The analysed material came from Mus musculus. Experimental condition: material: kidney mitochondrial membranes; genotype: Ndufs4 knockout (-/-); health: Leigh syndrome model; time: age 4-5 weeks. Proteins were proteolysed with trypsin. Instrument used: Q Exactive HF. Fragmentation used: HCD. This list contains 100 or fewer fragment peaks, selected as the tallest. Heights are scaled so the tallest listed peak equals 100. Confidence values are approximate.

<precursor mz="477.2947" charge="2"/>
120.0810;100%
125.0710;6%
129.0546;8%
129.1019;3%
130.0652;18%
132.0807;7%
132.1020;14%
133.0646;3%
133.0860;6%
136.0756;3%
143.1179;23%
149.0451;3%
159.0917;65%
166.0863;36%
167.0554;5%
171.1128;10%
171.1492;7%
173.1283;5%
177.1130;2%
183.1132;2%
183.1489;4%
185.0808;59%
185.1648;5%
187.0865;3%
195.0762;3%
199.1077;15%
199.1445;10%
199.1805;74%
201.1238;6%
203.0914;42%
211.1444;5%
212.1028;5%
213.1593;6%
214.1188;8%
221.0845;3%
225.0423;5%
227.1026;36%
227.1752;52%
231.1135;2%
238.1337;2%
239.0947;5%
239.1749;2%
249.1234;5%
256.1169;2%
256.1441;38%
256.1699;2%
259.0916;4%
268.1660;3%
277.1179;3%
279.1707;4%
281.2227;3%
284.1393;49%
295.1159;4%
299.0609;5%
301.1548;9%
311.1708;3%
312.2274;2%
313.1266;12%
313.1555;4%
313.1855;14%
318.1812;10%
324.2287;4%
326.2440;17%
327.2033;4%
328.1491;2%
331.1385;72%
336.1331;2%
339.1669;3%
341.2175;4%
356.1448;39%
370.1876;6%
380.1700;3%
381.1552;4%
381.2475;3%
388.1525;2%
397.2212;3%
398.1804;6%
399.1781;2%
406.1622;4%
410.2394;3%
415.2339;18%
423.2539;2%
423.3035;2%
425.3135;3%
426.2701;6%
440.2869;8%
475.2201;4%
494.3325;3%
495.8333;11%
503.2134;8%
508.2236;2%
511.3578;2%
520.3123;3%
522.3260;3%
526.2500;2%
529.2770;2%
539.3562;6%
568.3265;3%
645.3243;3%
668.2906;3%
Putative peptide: LLVVNPWL
Probability correct: 0.80
Measured neutral mass: 952.575 Da
Labelled peaks: 132.1020 [y1], 318.1812 [y2], 415.2339 [y3], 529.2770 [y4], 227.1752 [b2], 326.2440 [b3], 425.3135 [b4], 539.3562 [b5], 397.2212 [y3-H2O], 522.3260 [b5-NH3], 199.1805 [a2], 511.3578 [a5], 311.1708 [VNP internal], 312.2274 [LVV internal], 313.1855 [VVN internal], 398.1804 [NPW internal], 410.2394 [VVNP internal], 426.2701 [LVVN internal], 159.0917 [Imm-W]